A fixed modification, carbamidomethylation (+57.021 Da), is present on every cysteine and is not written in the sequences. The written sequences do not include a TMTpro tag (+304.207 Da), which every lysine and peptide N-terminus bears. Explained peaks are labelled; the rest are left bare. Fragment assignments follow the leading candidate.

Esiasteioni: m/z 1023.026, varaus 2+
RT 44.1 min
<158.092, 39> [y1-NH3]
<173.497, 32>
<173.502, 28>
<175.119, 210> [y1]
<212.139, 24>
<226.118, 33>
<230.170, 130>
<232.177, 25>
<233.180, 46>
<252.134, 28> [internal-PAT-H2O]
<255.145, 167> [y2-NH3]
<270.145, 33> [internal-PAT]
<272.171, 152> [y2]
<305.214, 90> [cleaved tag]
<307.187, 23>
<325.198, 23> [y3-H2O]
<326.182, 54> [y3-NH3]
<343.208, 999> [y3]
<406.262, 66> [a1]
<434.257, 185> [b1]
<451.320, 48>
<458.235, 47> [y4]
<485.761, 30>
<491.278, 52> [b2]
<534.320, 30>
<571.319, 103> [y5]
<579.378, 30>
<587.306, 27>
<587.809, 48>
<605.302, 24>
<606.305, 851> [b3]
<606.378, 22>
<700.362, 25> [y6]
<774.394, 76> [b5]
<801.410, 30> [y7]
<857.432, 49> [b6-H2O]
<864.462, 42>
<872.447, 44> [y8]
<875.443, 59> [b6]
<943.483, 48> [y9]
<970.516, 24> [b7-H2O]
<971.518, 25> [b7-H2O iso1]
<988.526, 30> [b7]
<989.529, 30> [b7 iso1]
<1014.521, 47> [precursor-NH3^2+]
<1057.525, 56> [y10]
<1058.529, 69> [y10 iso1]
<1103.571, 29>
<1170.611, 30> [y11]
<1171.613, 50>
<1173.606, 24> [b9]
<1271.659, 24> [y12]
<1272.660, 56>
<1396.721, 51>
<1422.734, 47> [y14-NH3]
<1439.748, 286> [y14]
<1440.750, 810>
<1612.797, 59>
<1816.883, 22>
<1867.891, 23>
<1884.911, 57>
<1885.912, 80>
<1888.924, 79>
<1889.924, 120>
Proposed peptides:
1. EGDPATINAATEIDAPR [0.99]
Modified residues: only the fixed ones
Elemental formula: C80[13C]7H142N22[15N]2O32
Calculated mass: 2044.0398 Da
Backbone bonds with an ion: 15 of 16
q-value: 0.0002
Neutral mass: 2044.037 Da
Residues the ladder does not order: P4-A5

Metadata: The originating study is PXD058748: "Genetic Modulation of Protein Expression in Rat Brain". Species sampled: Rattus norvegicus. The sample: material: whole brain. Proteins were digested with trypsin. The instrument was Orbitrap Fusion, and the fragmentation method was HCD.